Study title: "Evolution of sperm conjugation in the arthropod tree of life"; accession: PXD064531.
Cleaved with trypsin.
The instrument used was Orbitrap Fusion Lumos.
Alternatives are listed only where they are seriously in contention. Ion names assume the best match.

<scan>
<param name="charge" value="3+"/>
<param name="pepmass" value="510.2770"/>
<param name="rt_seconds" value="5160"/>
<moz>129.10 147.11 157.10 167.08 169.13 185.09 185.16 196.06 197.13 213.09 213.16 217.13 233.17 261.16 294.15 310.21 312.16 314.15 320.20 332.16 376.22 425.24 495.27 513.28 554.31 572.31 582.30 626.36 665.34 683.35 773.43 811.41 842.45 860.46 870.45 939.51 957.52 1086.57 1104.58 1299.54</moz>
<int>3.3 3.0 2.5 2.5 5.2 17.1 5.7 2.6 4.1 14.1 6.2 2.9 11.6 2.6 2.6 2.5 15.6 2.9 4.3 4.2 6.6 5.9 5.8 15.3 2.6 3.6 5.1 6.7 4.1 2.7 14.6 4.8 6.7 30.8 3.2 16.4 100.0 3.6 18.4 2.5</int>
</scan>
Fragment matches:
129.10: y1-H2O
147.11: y1
169.13: internal PV-CO
185.09: a2
185.16: internal VL-CO
197.13: internal PV
213.09: b2
213.16: internal VL
233.17: internal LF-CO
261.16: internal LF
294.15: b3-H2O
310.21: internal PVL
312.16: b3
314.15: internal FPS-H2O
332.16: internal FPS
376.22: y3
425.24: b4
495.27: y4-H2O
513.28: y4
572.31: b5
582.30: internal PSFIH
626.36: y5
683.35: b12-NH3^2
773.43: y6
842.45: y7-H2O
860.46: y7
939.51: y8-H2O
957.52: y8
1086.57: y9-H2O
1104.58: y9
Candidates, best first:
- DPVLFPSFIHTQK (confident)
Intensity explained: 91%; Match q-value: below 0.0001; From protein: Catalase core domain-containing protein (g.15373, A0A1B6G181); Measured neutral mass: 1527.809 Da; Stretches of unproven order: D1-P2, T11-Q12